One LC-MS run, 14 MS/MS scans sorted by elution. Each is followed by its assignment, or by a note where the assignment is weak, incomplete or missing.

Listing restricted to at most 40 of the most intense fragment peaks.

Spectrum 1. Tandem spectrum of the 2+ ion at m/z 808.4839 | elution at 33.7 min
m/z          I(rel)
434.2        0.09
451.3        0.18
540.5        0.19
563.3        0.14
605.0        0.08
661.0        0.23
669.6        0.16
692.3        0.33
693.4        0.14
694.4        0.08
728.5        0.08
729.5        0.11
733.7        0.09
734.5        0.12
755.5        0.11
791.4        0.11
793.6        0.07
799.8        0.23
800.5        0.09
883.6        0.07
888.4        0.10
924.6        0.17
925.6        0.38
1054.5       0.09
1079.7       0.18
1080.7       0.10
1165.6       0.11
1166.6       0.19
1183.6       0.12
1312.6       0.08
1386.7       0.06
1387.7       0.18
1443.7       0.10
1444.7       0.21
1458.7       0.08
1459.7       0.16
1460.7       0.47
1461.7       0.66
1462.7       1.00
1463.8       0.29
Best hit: (tmtpro)-QFLETIEK(tmtpro) (confidence 0.50)
Peak annotations:
y1	451.3
y7	1183.6
b7	1165.6
y1-NH3	434.2
y7-NH3	1166.6
b2-NH3 or y2-NH3	563.3
b3 or y3	693.4

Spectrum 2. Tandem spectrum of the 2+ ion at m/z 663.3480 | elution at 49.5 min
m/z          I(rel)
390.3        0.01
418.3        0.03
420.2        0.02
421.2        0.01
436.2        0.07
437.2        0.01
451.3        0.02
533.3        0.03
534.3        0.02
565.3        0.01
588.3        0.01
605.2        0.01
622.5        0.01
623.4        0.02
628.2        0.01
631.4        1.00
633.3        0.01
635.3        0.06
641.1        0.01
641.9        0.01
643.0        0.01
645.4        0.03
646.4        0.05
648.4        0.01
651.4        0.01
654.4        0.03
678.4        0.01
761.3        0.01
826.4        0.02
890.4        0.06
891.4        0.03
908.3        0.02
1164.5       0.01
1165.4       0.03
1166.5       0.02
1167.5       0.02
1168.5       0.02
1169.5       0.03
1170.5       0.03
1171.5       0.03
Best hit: (tmtpro)-LM(ox)LPDTC(cam)R (confidence 0.95)
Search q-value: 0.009
Protein's organism: Homo sapiens
Stretches of unproven order: M2-D5, T6-R8
Peak annotations:
y3	436.2
b1	418.3
y4-H2O	533.3
precursor-H2O++	654.4
y3 isotope	437.2

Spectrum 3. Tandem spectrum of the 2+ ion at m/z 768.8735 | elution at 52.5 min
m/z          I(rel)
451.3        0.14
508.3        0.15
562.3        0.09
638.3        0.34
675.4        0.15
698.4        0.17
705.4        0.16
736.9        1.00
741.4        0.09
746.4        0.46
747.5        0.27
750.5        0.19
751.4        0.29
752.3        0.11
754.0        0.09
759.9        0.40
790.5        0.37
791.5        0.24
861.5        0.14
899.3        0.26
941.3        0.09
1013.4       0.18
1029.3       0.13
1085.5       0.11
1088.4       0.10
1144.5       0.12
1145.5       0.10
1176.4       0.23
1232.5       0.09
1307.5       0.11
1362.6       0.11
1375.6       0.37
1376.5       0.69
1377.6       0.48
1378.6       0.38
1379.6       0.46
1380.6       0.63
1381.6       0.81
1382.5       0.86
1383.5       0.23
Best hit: (tmtpro)-GSFSSENYWR (confidence 0.90)
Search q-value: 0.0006
Protein's organism: Homo sapiens
Stretches of unproven order: G1-S2, S4-E6
Peak annotations:
y4	638.3
y7	941.3
y8	1088.4
b6	899.3
b7	1013.4
b8	1176.4
b9	1362.6
precursor-H2O++	759.9

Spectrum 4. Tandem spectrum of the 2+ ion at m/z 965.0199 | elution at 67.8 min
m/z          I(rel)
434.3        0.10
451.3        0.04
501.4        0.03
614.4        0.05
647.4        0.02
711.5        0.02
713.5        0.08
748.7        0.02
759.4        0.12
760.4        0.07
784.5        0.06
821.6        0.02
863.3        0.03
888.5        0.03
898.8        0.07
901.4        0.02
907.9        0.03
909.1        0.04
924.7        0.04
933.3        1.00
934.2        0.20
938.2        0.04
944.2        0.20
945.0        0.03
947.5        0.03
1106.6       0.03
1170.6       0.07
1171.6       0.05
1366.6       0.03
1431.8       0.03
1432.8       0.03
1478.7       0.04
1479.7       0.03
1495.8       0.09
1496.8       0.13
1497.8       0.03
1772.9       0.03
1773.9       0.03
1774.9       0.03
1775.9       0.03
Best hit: (tmtpro)-EPLDESGWM(ox)IK(tmtpro) (confidence 0.90)
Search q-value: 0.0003
Protein's organism: Homo sapiens
Stretches of unproven order: P2-D4, S6-W8, M9-I10
Peak annotations:
y1	451.3
y3	711.5
y7	1170.6
y10	1495.8
b1	434.3
b4	759.4
b5	888.5
a6	947.5
b4 isotope	760.4
y7 isotope	1171.6

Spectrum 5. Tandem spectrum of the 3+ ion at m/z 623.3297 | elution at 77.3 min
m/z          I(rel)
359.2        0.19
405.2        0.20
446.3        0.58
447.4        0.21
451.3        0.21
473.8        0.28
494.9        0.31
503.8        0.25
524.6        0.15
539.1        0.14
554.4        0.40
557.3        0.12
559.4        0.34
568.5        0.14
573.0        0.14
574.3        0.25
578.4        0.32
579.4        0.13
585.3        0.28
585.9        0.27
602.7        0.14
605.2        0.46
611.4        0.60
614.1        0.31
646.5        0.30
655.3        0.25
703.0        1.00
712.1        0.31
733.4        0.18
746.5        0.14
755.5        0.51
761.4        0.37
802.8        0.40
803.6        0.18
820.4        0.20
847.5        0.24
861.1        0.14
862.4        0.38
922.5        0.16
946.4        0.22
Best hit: (tmtpro)-AELDSWTDSISLAR (confidence 0.99)
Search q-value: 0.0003
Protein's organism: Homo sapiens
Stretches of unproven order: A1-D4, L12-A13
Peak annotations:
y3	359.2
y4	446.3
y5	559.4
y6	646.5
y7	761.4
y8	862.4
y10++	568.5
b4	733.4
b5	820.4
b7++	554.4
b9++	655.3
b10++	712.1
b11++	755.5
b13++	847.5
b10-H2O++	703.0
b11-H2O++	746.5
y4 isotope	447.4

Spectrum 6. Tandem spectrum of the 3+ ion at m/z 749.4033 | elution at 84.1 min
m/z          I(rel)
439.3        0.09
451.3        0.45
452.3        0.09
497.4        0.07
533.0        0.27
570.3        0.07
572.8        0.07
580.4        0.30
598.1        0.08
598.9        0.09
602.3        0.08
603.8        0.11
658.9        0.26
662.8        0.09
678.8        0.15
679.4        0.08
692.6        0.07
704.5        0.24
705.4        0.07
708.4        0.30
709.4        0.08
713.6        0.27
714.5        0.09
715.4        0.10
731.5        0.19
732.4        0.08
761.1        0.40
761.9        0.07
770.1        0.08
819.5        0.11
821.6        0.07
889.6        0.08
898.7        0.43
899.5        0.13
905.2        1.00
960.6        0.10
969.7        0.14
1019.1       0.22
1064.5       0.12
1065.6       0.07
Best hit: (tmtpro)-AM(ox)LDELAMETLQEK(tmtpro) (confidence 0.80) / (tmtpro)-GTENQFAEPFLQEK(tmtpro) (confidence 0.05)
Peak annotations under the best match:
y1	451.3
y2	580.4
y3	708.4
y4	821.6
b6++	497.4
b7	1064.5
b7++	533.0
b9++	662.8
b10++	713.6
b11++	770.1
b13++	898.7
b10-H2O++	704.5
b11-H2O++	761.1
b13-H2O++	889.6
y1 isotope	452.3
y3 isotope	709.4
b7 isotope	1065.6

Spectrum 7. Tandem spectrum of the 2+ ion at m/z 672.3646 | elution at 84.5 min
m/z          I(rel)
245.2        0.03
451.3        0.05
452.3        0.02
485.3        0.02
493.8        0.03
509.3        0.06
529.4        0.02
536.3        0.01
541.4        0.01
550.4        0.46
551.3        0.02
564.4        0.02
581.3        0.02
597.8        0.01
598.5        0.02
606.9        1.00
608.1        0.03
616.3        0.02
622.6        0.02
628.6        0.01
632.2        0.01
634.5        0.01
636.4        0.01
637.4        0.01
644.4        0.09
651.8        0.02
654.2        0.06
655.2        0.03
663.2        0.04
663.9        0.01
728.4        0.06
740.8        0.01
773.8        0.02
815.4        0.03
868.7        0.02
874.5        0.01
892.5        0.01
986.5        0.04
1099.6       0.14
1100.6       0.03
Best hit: (tmtpro)-M(ox)EFSGGGLLL (confidence 0.90)
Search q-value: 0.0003
Protein's organism: Homo sapiens
Stretches of unproven order: M1-F3
Peak annotations:
y2	245.2
y6	529.4
b3	728.4
b4	815.4
b7	986.5
b8	1099.6
y7-H2O	598.5
b8 isotope	1100.6

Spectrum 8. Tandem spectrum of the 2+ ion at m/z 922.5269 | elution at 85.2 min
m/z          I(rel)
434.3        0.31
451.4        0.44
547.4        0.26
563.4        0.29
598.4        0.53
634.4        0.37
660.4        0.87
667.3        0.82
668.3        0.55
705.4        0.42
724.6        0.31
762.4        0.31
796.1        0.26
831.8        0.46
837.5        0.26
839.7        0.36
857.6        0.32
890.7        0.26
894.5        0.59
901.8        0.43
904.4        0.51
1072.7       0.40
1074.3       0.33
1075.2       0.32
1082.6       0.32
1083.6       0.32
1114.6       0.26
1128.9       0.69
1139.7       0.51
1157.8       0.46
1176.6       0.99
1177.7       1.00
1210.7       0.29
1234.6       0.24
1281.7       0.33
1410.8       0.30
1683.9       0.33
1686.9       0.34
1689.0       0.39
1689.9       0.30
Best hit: (tmtpro)-EEAAGPALALSLIER (confidence 0.90)
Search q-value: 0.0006
Protein's organism: Homo sapiens
Stretches of unproven order: P6-A9, L10-R15
Peak annotations:
y10	1082.6
y11	1139.7
y12	1210.7
y13	1281.7
y14	1410.8
b1	434.3
b2	563.4
b3	634.4
b4	705.4
b5	762.4
b9	1114.6

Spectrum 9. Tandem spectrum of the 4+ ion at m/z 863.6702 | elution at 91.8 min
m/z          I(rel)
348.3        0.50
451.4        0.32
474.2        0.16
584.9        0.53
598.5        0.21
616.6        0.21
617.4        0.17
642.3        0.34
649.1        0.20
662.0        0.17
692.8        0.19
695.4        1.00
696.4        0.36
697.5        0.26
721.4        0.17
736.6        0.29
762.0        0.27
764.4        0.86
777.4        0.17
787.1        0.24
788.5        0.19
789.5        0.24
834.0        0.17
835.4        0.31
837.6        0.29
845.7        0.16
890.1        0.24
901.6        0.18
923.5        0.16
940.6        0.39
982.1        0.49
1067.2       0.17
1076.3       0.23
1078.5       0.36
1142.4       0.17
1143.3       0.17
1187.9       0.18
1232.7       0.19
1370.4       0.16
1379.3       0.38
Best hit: (tmtpro)-GDPFQNDPFAEQQTTSTDPFGGDPFK(tmtpro) (confidence 0.90)
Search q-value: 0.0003
Protein's organism: Homo sapiens
Stretches of unproven order: G1-F4, Q5-D7, P8-F9, A10-E11, S16-T17, P19-D23
Peak annotations:
y1	451.4
y2	598.5
y3	695.4
y3++	348.3
y8++	584.9
y9++	642.3
y11++	736.6
y12++	787.1
y13++	837.6
y14++	901.6
y19++	1187.9
b4	721.4
b7	1078.5
b9++	662.0
b11++	762.0
b13++	890.1
b14++	940.6
b18++	1142.4
b23++	1379.3
b15-H2O++	982.1
b17-H2O++	1076.3
b23-H2O++	1370.4
y3 isotope	696.4

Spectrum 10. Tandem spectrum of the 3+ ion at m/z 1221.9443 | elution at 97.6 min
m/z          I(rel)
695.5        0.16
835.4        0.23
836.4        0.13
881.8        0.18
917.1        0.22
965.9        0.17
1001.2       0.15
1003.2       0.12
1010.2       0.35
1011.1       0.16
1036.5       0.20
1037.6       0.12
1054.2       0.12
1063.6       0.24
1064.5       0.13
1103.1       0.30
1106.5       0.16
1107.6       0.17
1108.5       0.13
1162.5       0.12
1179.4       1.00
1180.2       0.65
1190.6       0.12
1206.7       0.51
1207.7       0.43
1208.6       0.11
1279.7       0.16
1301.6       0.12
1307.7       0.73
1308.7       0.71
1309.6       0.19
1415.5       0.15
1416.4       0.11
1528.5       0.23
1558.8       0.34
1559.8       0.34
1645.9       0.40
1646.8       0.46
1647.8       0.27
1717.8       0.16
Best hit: (tmtpro)-QTQSWTAVTPQQTWASPAEVVDLTLDEDSR (confidence 0.90)
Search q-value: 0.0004
Protein's organism: Homo sapiens
Stretches of unproven order: Q1-T6, P10-A15, P17-V20, D22-L23, T24-R30
Peak annotations:
y7	835.4
y9	1063.6
y10	1162.5
y14	1558.8
y15	1645.9
y21++	1179.4
b6	1036.5
b7	1107.6
b8	1206.7
b9	1307.7
b15++	1010.2
b21++	1301.6
b23++	1415.5
b15-H2O++	1001.2
y7 isotope	836.4
b6 isotope	1037.6
y9 isotope	1064.5
b7 isotope	1108.5
b8 isotope	1207.7
b9 isotope	1308.7
y14 isotope	1559.8
y15 isotope	1646.8

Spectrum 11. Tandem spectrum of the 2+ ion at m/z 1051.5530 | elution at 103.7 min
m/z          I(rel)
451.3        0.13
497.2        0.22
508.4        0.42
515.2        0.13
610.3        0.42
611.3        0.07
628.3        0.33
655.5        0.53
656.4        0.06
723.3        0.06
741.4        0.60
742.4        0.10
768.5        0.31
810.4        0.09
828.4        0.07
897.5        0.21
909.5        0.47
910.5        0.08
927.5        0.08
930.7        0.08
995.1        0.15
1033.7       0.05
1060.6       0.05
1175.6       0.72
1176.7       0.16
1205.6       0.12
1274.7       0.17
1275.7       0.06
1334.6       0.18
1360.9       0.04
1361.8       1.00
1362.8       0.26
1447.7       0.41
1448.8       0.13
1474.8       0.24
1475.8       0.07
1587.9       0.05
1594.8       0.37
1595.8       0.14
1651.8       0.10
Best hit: (ac)-AEGNTLISVDYEIFGK(tmtpro) (confidence 0.99)
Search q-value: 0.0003
Protein's organism: Homo sapiens
Stretches of unproven order: G3-T5
Peak annotations:
y1	451.3
y2	508.4
y3	655.5
y4	768.5
y5	897.5
y6	1060.6
y7	1175.6
y8	1274.7
y9	1361.8
y10	1474.8
y11	1587.9
y14++	930.7
y15++	995.1
b5	515.2
b6	628.3
b7	741.4
b8	828.4
b9	927.5
b11	1205.6
b12	1334.6
b13	1447.7
b14	1594.8
b15	1651.8
b5-H2O	497.2
b6-H2O	610.3
b7-H2O	723.3
b8-H2O	810.4
b9-H2O	909.5
y3 isotope	656.4
b7 isotope	742.4
y7 isotope	1176.7
y8 isotope	1275.7
y9 isotope	1362.8
b13 isotope	1448.8
y10 isotope	1475.8
b14 isotope	1595.8

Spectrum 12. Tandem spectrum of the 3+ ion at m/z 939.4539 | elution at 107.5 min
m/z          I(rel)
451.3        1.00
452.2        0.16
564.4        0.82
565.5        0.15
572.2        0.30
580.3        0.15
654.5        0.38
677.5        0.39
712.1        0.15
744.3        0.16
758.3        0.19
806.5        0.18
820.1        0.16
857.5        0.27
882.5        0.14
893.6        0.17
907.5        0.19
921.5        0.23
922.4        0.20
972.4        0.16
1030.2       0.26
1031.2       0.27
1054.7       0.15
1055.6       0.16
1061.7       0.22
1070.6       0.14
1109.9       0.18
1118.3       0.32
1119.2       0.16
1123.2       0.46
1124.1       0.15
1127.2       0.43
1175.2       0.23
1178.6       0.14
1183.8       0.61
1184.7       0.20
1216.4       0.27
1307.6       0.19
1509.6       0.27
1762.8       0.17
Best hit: (ac)-TGNAGEWC(cam)LM(ox)ESDPGVFTELIK(tmtpro) (confidence 0.99)
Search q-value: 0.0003
Protein's organism: Homo sapiens
Stretches of unproven order: T1-A4, G5-E6, C8-L9, E11-S12, P14-V16
Peak annotations:
y1	451.3
y2	564.4
y3	677.5
y4	806.5
y5	907.5
y6	1054.7
y10++	712.1
y12++	820.1
y13++	893.6
y15++	1030.2
y16++	1123.2
y18++	1216.4
b6	572.2
b7	758.3
b13	1509.6
b16	1762.8
b19++	1070.6
b20++	1127.2
b21++	1183.8
b19-H2O++	1061.7
b20-H2O++	1118.3
b11++ or y9++	654.5
b10 or y17-H2O++	1178.6
y9 or b11	1307.6
y1 isotope	452.2
y2 isotope	565.5

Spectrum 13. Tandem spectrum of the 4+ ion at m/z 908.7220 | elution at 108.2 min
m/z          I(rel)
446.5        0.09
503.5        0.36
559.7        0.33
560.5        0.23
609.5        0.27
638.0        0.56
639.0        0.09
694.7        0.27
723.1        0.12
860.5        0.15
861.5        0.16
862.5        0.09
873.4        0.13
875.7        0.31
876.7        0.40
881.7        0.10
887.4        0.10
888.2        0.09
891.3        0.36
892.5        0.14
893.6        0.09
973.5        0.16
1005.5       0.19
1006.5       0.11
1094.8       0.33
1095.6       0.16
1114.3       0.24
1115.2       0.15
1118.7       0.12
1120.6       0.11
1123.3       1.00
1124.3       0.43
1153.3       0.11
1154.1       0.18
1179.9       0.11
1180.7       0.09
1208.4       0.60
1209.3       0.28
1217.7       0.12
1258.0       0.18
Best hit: (tmtpro)-QADC(cam)ILIVGLGDQEPTLGQLEQM(ox)LENTAVR (confidence 0.90)
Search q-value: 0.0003
Protein's organism: Homo sapiens
Stretches of unproven order: Q1-L6, D12-Q13, E14-R30
Peak annotations:
y17++	973.5
y19++	1094.8
y20++	1123.3
y21++	1179.9
y22++	1208.4
y23++	1258.0
b6	1005.5
b6++	503.5
b7	1118.7
b8	1217.7
b9++	638.0
b10++	694.7
b6 isotope	1006.5

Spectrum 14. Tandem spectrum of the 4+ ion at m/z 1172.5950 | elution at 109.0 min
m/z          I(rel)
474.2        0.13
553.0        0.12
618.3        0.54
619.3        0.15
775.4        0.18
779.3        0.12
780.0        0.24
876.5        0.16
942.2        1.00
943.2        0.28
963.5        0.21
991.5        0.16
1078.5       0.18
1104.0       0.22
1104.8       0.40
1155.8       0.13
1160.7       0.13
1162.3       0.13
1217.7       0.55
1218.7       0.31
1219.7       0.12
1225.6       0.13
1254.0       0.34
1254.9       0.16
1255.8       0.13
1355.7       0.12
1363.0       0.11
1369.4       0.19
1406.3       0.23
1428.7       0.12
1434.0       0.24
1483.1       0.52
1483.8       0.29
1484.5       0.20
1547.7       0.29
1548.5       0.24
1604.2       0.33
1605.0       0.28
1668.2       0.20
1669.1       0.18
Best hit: (tmtpro)-LSELEDLLPSRPEVPNIIGETEEVELQEFDSTRGSGGGQR (confidence 0.90)
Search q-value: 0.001
Protein's organism: Homo sapiens
Stretches of unproven order: L1-E5, P9-R11, P12-V14, P15-I18, G19-E20, T21-V24, E28-R33, G34-S35, G36-R40
Peak annotations:
y5	474.2
y7	618.3
b5	876.5
b6	991.5
b7	1104.8
b7++	553.0
b8	1217.7
b11++	779.3
b14++	942.2
b18++	1160.7
b20++	1254.0
b24++	1483.1
b25++	1547.7
b26++	1604.2
b27++	1668.2
y7 isotope	619.3
b8 isotope	1218.7

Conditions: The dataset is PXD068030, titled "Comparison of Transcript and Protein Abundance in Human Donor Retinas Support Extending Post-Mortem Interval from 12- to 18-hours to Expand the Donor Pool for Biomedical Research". Sampled organism(s): Homo sapiens. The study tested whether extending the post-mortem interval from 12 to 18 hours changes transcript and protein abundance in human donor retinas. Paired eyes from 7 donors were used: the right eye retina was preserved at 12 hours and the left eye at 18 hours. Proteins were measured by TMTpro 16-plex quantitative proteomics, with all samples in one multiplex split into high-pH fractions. Sample details: material: retina (macular punch inferior to fovea); mixed in multiplex: post-mortem interval 12 h and 18 h, 7 donors; fraction: high pH fraction 23% acetonitrile. The proteins underwent trypsin digestion. Instrument: Orbitrap Eclipse; fragmentation: CID. The fragment scans are low resolution (about ±0.5 m/z).